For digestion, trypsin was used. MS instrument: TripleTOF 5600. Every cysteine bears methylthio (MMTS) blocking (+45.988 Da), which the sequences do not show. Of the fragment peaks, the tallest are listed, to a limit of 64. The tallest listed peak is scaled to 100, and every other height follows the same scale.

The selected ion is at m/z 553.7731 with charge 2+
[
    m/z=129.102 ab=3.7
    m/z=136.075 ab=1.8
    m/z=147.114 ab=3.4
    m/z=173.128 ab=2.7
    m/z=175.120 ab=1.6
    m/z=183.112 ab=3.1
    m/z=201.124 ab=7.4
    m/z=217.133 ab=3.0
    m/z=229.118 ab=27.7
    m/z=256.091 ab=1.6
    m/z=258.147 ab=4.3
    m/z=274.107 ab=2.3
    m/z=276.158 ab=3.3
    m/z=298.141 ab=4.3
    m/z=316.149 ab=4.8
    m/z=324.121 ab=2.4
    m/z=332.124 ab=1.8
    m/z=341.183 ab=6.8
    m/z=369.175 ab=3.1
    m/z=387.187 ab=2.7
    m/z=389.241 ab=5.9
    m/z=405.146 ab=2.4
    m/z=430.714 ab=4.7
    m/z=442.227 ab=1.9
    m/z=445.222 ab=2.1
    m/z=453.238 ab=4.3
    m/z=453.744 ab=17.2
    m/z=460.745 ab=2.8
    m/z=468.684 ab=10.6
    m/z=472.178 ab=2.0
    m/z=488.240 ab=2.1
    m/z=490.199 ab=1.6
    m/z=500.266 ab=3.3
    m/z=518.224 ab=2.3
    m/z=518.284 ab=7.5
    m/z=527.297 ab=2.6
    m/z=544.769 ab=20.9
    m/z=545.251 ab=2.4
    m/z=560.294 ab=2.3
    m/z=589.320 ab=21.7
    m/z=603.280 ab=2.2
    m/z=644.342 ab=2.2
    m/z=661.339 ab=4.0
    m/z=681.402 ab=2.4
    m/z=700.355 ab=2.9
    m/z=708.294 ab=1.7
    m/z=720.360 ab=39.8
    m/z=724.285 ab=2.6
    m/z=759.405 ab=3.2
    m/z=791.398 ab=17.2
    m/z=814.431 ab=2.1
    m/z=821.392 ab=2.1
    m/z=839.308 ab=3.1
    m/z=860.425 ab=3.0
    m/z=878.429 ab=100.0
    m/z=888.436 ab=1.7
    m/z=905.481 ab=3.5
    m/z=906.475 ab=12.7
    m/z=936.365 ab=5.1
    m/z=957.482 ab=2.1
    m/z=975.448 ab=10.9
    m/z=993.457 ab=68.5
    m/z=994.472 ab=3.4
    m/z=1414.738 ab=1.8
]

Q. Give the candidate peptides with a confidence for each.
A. IDSAMAELEK [0.99]

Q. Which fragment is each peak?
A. y1-18 (129.102), y1 (147.114), a2 (201.124), b2 (229.118), y2-18 (258.147), y2 (276.158), b3-18 (298.141), b3 (316.149), b4-18 (369.175), b4 (387.187), y3 (389.241), DSAM internal (405.146), y8-18^2 (430.714), y4-18 (500.266), b5 (518.224), y4 (518.284), precursor-18^2 (544.769), y5 (589.320), y6 (720.360), y7 (791.398), y8-18 (860.425), y8 (878.429), y9-18 (975.448), y9 (993.457)

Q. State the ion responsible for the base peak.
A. m/z: 878.429 | Ion: y8 | Description: the last 8 residues (SAMAELEK), charge 1+